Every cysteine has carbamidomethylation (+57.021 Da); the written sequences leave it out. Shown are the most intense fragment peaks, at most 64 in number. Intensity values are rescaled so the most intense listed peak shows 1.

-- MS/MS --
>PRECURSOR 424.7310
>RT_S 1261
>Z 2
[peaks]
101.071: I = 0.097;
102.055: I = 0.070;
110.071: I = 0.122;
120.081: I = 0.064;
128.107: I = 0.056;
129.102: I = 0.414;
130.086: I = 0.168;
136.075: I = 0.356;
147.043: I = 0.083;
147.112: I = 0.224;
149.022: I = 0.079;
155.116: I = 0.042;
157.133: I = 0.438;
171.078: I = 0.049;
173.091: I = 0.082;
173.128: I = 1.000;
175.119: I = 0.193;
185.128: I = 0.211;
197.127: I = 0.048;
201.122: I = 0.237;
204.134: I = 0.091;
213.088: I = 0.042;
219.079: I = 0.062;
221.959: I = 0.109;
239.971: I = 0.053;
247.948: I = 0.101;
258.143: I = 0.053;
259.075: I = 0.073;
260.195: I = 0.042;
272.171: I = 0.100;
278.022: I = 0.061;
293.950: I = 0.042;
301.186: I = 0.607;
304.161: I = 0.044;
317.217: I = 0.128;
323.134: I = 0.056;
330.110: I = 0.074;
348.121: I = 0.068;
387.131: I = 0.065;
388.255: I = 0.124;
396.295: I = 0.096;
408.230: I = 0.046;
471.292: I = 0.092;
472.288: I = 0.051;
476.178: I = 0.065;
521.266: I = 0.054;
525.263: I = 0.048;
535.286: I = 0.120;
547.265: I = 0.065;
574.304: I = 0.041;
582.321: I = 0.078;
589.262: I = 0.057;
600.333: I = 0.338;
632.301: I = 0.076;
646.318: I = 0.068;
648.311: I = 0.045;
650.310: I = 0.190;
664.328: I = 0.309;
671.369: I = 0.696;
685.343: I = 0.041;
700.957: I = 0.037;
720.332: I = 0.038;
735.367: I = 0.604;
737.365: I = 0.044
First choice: IAEM[+15.9949]AGIK, 0.99
Modifications: oxidation on M4
Cleavages seen: 7 of 7
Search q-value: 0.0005
Assignments:
Imm-E: 102.055
y1-H2O: 129.102
y1-NH3: 130.086
y1: 147.112
a2: 157.133
b2: 185.128
y2: 260.195
y3: 317.217
internal AEM[+15.9949]-H2O: 330.110
internal AEM[+15.9949]: 348.121
y4: 388.255
y5-CH4SO: 471.292
b6-CH4SO: 525.263
y5: 535.286
b6: 589.262
y6-CH4SO: 600.333
y6-H2O: 646.318
y6: 664.328
y7-CH4SO: 671.369
y7: 735.367

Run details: Protein digestion was performed with trypsin. The instrument in this experiment was Q Exactive HF-X.